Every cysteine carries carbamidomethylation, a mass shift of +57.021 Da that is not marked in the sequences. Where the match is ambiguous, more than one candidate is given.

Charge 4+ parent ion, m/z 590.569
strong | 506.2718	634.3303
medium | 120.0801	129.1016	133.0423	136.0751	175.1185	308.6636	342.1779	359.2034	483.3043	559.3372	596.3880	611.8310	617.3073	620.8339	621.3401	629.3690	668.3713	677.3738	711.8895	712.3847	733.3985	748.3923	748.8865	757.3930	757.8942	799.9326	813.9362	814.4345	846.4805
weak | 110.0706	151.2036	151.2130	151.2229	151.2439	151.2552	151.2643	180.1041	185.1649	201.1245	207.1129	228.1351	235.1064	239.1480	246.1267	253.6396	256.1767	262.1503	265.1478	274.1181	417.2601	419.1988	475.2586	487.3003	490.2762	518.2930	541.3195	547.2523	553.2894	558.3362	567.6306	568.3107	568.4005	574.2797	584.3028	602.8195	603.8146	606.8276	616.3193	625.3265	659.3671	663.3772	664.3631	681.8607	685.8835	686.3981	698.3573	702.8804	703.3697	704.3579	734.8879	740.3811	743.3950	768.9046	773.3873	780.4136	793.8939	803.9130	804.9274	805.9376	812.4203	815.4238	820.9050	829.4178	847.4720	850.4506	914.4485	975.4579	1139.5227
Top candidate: VRVQLKQEDGSLCLVQFPSR - confident, 99%
Formula: C102H171N31O31S; Calculated mass: 2358.2478 Da; Bonds covered: 13 of 19; Source protein: Signal recognition particle 19 kDa protein (SRP19, P09132); Organism: Homo sapiens; Precursor neutral mass: 2358.247 Da; Order taken from the database: V1-R2, V3-Q4, K6-G10
Matched peaks:
634.3303 y5
506.2718 y4
359.2034 y3
733.3985 y6
120.0801 b2-NH3 2+
596.3880 b5
757.8942 b13 2+ isotope
757.3930 b13 2+
677.3738 b12 2+
611.8310 b11-H2O 2+
617.3073 y5-NH3
621.3401 b11 2+ isotope
133.0423 imm C(cam)
814.4345 b14 2+ isotope
846.4805 y7
813.9362 b14 2+
620.8339 b11 2+
308.6636 y5-H2O 2+
483.3043 b4
748.8865 b13-NH3 2+
342.1779 y3-NH3
175.1185 y1
748.3923 b13-H2O 2+
668.3713 b12-H2O 2+
262.1503 y2
616.3193 y5-H2O
804.9274 b14-H2O 2+
180.1041 y3 2+
239.1480 b2-NH3
228.1351 VQ internal
568.3107 b10-H2O 2+
253.6396 y4 2+
256.1767 b2
603.8146 y10 2+
201.1245 SL internal
Likely also present: KNPDLGFSDYAAAQLR (3+, m/z 589.30): y4 487.3003, y5 558.3362, b6 625.3265, y6 629.3690

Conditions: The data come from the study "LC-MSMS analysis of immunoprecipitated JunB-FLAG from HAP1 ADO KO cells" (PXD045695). The specimen is from Homo sapiens. The study asks whether N-terminal cysteine proteins are acetylated by NatA or oxidised by the oxygen-sensing enzyme ADO. Here, FLAG-tagged JunB was immunoprecipitated from ADO knockout HAP1 cells treated with control siRNA or siRNA against NAA10 or NAA20, with two biological replicates each. The JunB N-terminal acetylation status was then determined by LC-MS/MS. Enzyme: trypsin. Acquisition: HCD on Orbitrap Eclipse.